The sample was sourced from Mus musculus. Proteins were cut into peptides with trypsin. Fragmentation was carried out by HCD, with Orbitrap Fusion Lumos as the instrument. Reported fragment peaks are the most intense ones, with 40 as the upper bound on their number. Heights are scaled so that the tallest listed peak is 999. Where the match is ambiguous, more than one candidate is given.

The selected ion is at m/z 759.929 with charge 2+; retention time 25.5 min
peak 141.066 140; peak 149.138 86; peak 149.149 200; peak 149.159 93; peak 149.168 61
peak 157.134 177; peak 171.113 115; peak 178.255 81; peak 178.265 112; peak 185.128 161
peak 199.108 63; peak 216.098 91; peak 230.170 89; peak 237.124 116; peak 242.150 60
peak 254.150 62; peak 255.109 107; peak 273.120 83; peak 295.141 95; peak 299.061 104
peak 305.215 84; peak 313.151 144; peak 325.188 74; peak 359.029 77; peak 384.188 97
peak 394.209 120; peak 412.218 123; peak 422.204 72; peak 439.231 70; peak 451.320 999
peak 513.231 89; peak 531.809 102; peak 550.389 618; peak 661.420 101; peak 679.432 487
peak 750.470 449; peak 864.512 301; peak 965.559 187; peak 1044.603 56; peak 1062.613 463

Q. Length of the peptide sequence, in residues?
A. Residue count: 12.

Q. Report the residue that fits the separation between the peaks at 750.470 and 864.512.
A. The residue mass of asparagine (N) is 114.043, which matches the gap of 114.042.

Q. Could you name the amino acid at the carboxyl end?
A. Lysine, written K.

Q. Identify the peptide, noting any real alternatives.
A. {"ALGTNPTNAEVK(+304.21)": "99%"}

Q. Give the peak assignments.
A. a2 (157.13), int LG (171.11), b2 (185.13), int PT (199.11), int TN (216.10), b3 (242.15), int GTN-H2O (255.11), int GTN (273.12), int TNP-H2O (295.14), cleaved tag (305.22), int TNP (313.15), b4-H2O (325.19), int PTNA (384.19), b5-H2O (439.23), y1 (451.32), int PTNAE (513.23), y7^2 (531.81), y2 (550.39), y3-H2O (661.42), y3 (679.43), y4 (750.47), y5 (864.51), y6 (965.56), y7-H2O (1044.60), y7 (1062.61)

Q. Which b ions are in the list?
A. b2 and b3.

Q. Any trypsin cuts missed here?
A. Count: 0.

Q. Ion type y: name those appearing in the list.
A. y1, y2, y3, y4, y5, y6 and y7.

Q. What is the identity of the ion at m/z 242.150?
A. The annotation at m/z 242.150 is b3, which stands for the first 3 residues (ALG), charge 1+.